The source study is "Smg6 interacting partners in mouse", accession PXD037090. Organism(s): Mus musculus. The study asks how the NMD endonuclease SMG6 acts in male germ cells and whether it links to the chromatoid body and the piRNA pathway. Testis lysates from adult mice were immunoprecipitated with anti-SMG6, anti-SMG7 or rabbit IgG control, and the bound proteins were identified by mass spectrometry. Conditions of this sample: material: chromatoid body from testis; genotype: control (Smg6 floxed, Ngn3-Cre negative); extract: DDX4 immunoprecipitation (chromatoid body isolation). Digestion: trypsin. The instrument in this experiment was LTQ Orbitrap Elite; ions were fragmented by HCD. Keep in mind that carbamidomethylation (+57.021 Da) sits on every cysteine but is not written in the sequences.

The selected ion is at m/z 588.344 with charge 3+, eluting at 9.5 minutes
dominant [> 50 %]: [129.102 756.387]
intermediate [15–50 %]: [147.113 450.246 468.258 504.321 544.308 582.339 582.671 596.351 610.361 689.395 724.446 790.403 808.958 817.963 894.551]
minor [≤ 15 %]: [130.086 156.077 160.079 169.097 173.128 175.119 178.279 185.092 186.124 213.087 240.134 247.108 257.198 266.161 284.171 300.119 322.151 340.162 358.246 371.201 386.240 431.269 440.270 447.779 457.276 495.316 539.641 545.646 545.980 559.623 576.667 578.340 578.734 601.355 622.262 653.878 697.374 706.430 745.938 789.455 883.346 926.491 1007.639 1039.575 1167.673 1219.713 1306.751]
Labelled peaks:
| m/z | ion |
|---|---|
| 147.113 | y(1) |
| 284.171 | y(2) |
| 371.201 | y(3) |
| 468.258 | y(4) |
| 596.351 | y(5) |
| 724.446 | y(6) |
| 894.551 | y(8) |
| 447.779 | y(8)(2+) |
| 1007.639 | y(9) |
| 504.321 | y(9)(2+) |
| 1219.713 | y(11) |
| 610.361 | y(11)(2+) |
| 1306.751 | y(12) |
| 653.878 | y(12)(2+) |
| 689.395 | y(13)(2+) |
| 745.938 | y(14)(2+) |
| 789.455 | y(15)(2+) |
| 817.963 | y(16)(2+) |
| 545.646 | y(16)(3+) |
| 186.124 | b(2) |
| 386.240 | b(4) |
| 457.276 | b(5) |
| 544.308 | b(6) |
| 756.387 | b(8) |
| 926.491 | b(10) |
| 1039.575 | b(11) |
| 1167.673 | b(12) |
| 808.958 | b(16)(2+) |
| 129.102 | y(1)-18 |
| 130.086 | y(1)-17 |
| 266.161 | y(2)-18 |
| 450.246 | y(4)-18 |
| 578.340 | y(5)-18 |
| 706.430 | y(6)-18 |
| 495.316 | y(9)-18(2+) |
| 601.355 | y(11)-18(2+) |
| 169.097 | b(2)-17 |
| 358.246 | a(4) |
| 582.339 | prec-18(3+) |
| 582.671 | prec-17(3+) |
| 185.092 | SP internal |
| 213.087 | PD internal |
| 257.198 | KK internal |
| 300.119 | SPD internal |
| 322.151 | PSH internal |
| 545.980 | y(16)(3+)+i |
Plausible peptides:
  KGSLASPDLGLKKPSHK: 99%
Elemental formula: C78H135N23O23
Explained intensity: 84%
Backbone bonds with an ion: 15 of 16
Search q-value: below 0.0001
From protein: Tudor domain-containing protein 6 (Tdrd6, P61407)
Protein's organism: Mus musculus
Measured neutral mass: 1762.010 Da
Residues the ladder does not order: P7-D8